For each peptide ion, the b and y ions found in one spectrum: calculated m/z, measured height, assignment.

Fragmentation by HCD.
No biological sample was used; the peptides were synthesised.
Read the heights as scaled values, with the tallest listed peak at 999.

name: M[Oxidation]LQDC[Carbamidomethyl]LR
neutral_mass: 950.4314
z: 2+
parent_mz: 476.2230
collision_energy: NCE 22
mz_values: [175.119,261.127,288.203,346.163,389.185,402.705,448.234,504.212,563.261,664.243,691.319,777.327,804.403]
intensity_values: [120,310,60,60,140,20,130,30,450,10,999,20,150]
ion: ["y1","b2","y2","y5(2+)","b3","y6(2+)","y3","b4","y4","b5","y5","b6","y6"]

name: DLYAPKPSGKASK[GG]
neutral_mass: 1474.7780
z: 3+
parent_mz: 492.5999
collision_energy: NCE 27
mz_values: [229.118,392.182,394.717,458.764,463.219,507.291,542.809,624.341,691.373,788.426,916.521,1013.574]
intensity_values: [140,50,20,40,10,420,360,999,10,250,10,30]
ion: ["b2","b3","y7(2+)","y8(2+)","b4","y9(2+)","y10(2+)","y11(2+)","y6","y7","y8","y9"]

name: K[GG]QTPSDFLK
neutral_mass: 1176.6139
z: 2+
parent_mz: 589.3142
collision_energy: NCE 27
mz_values: [147.113,260.197,371.204,407.265,459.719,472.251,522.292,609.324,706.377,771.363,807.425,918.432,935.483,1031.516]
intensity_values: [210,70,320,140,10,380,30,40,689,120,999,210,120,160]
ion: ["y1","y2","b2","y3","b7(2+)","b3","y4","y5","y6","b6","y7","b7","y8","b8"]

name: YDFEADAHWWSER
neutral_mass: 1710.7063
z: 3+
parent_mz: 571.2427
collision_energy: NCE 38
mz_values: [175.119,279.098,304.162,391.194,426.166,450.709,486.228,543.741,577.273,579.260,643.781,717.315,741.273,763.352,774.829,900.411,971.448,1086.475,1157.512,1286.555]
intensity_values: [450,310,70,290,40,270,80,80,729,150,60,20,10,999,20,320,230,170,180,70]
ion: ["y1","b2","y2","y3","b3","y6(2+)","y7(2+)","y8(2+)","y4","y9(2+)","y10(2+)","y11(2+)","b6","y5","y12(2+)","y6","y7","y8","y9","y10"]

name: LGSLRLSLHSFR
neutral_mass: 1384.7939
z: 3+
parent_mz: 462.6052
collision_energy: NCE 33
mz_values: [171.113,175.119,258.145,273.643,322.187,409.219,508.293,527.330,546.278,564.835,608.352,636.862,659.362,727.446,746.394,840.530,859.478]
intensity_values: [40,100,20,80,30,150,20,10,90,30,210,999,20,60,30,60,30]
ion: ["b2","y1","b3","y4(2+)","y2","y3","y8(2+)","b5","y4","y9(2+)","y10(2+)","y11(2+)","y5","b7","y6","b8","y7"]

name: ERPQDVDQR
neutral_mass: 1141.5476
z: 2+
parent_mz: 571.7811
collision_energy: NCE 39
mz_values: [175.119,286.151,303.178,429.209,507.260,517.273,626.289,632.300,760.358,840.385,857.411]
intensity_values: [160,260,999,70,70,110,150,40,30,430,170]
ion: ["y1","b2","y2","y7(2+)","y8(2+)","y4","b5","y5","y6","b7","y7"]

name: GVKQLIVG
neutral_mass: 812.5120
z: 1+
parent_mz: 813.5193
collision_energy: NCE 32
mz_values: [157.097,175.108,285.192,288.192,413.251,526.335,529.334,639.419,657.429,738.487]
intensity_values: [30,40,190,40,839,999,40,809,160,440]
ion: ["b2","y2","b3","y3","b4","b5","y5","b6","y6","b7"]

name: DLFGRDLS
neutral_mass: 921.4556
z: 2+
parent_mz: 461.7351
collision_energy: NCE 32
mz_values: [106.050,229.118,347.680,490.262,547.283,589.309,694.352,704.336,817.420]
intensity_values: [65,141,43,22,445,87,999,98,22]
ion: ["y1","b2","y6(2+)","y4","y5","b5","y6","b6","b7"]

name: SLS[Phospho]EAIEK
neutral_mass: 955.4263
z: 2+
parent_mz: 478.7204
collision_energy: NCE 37
mz_values: [147.113,201.123,276.155,389.239,460.277,589.319]
intensity_values: [999,190,669,290,519,140]
ion: ["y1","b2","y2","y3","y4","y5"]

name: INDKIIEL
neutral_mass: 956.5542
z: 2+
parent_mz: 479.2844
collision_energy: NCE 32
mz_values: [132.102,228.134,261.145,343.161,374.229,422.742,471.256,487.313,584.340,615.408,697.424,730.435,826.467,844.477]
intensity_values: [704,158,105,158,32,21,999,21,946,74,252,221,179,379]
ion: ["y1","b2","y2","b3","y3","y7(2+)","b4","y4","b5","y5","b6","y6","b7","y7"]

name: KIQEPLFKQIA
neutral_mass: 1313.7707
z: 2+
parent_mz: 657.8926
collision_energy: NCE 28
mz_values: [242.186,370.245,408.753,428.750,459.293,499.287,537.303,606.361,709.424,816.498,856.493,945.540,1073.599,1186.683]
intensity_values: [167,119,59,48,143,238,36,131,167,999,178,381,654,369]
ion: ["b2","b3","y7(2+)","b7(2+)","y4","b4","y9(2+)","y5","b6","y7","b7","y8","y9","y10"]

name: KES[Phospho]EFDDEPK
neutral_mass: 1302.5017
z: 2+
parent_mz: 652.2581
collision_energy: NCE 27
mz_values: [147.113,244.166,258.145,373.208,488.235,603.262,701.254,750.330,816.281,879.373,931.308,1046.371,1060.351,1175.414]
intensity_values: [50,450,80,80,110,999,10,50,70,70,70,30,110,20]
ion: ["y1","y2","b2","y3","y4","y5","b5","y6","b6","y7","b7","y8","b8","y9"]